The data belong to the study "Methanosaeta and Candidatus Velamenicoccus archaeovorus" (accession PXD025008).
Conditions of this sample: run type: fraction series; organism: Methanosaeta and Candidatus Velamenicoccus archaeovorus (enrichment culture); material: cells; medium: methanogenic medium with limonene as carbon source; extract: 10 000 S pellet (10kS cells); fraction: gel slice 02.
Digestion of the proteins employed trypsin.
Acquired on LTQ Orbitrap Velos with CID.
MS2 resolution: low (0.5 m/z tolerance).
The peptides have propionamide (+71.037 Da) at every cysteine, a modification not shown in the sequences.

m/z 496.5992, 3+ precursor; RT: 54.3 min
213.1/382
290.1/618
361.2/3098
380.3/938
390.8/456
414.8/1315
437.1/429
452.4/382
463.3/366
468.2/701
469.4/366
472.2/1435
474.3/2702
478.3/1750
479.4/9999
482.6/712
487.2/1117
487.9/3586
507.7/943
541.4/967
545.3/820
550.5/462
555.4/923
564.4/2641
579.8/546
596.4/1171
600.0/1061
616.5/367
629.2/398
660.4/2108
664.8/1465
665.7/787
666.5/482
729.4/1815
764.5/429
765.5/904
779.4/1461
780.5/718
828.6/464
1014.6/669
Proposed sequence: LHTYTIVDAIADR
Posterior probability: 99%
Runners-up: none in contention
Share of listed intensity explained: 48%
Backbone bonds with an ion: 8 of 12
Peak labels: 361.2 (y3); 474.3 (y4); 564.4 (b10^2); 660.4 (y6); 729.4 (b6); 478.3 (y9-H2O^2); 472.2 (b8^2); 414.8 (b7^2); 487.2 (y9^2); 600.0 (b11^2); 507.7 (b9^2); 380.3 (y7^2); 555.4 (b10-H2O^2); 545.3 (y5); 1014.6 (b9); 290.1 (y2); 828.6 (b7); 616.5 (b5); 463.3 (b8-H2O^2)